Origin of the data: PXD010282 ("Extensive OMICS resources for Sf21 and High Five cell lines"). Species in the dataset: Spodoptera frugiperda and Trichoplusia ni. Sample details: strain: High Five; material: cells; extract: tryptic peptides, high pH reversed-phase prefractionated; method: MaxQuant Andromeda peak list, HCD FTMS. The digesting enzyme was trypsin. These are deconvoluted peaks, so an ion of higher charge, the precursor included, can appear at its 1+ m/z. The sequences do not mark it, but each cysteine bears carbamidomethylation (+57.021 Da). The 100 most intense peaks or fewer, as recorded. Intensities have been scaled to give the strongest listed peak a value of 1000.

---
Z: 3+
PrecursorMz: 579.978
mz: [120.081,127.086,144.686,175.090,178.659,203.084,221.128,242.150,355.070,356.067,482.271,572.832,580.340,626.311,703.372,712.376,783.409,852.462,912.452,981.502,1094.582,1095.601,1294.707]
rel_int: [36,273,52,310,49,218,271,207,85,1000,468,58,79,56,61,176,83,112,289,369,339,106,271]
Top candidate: AMLQSIIEEQLPTHK (prob. 0.90)
Mods: none; Molecular formula: C76H128N20O24S; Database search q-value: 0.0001; Protein match: Methyltransferase-like protein 25 (LOC113503651, A0A7E5WMY1); Protein positions: 371-385; Measured neutral mass: 1736.912 Da; Stretches of unproven order: A1-M2, L3-Q4, S5-I6, E9-L11, P12-K15
Ions assigned: a2+ 175.090, b2+ 203.084, internal-LQ 242.150, y4+ 482.271, y12-NH3++ 703.372, y7+ 852.462, y8+ 981.502, y9+ 1094.582, y11+ 1294.707